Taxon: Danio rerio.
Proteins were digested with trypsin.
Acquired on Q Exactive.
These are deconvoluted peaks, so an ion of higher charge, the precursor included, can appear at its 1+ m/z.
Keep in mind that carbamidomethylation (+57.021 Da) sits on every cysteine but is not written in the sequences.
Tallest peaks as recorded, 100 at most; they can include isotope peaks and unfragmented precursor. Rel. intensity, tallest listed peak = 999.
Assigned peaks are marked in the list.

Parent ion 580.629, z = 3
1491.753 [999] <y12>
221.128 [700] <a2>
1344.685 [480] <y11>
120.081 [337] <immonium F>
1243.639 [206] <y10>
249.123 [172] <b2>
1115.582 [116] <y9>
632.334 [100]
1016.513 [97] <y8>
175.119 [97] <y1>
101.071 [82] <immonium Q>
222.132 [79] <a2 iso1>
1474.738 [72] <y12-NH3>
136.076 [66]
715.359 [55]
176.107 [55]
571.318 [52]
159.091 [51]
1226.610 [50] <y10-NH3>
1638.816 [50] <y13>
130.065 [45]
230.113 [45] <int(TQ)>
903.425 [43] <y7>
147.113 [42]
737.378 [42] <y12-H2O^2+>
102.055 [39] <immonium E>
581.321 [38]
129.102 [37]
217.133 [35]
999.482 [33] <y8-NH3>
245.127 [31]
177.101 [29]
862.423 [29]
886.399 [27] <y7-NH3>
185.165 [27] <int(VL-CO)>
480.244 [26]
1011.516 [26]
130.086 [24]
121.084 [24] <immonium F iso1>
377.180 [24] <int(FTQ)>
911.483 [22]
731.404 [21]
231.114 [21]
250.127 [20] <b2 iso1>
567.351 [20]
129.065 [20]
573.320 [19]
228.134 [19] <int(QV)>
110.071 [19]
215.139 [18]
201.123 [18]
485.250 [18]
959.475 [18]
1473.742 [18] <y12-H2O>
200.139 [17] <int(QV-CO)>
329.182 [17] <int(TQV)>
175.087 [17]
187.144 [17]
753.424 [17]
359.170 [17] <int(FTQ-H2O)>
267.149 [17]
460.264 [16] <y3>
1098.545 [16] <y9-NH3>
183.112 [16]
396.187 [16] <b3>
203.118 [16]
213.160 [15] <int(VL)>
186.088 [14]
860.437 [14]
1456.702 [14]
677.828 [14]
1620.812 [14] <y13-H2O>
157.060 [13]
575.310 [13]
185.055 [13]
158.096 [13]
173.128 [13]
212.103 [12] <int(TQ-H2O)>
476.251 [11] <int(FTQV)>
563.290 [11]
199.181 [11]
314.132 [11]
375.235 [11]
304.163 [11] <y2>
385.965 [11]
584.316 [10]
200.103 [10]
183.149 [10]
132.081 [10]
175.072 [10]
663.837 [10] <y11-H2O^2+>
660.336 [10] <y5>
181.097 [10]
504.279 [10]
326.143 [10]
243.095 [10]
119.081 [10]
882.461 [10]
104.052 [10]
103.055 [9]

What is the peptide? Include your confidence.
TFFTQVLNEAERER
How sure: very high

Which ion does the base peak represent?
m/z 1491.753, ion y12, the last 12 residues (FTQVLNEAERER), charge 1+.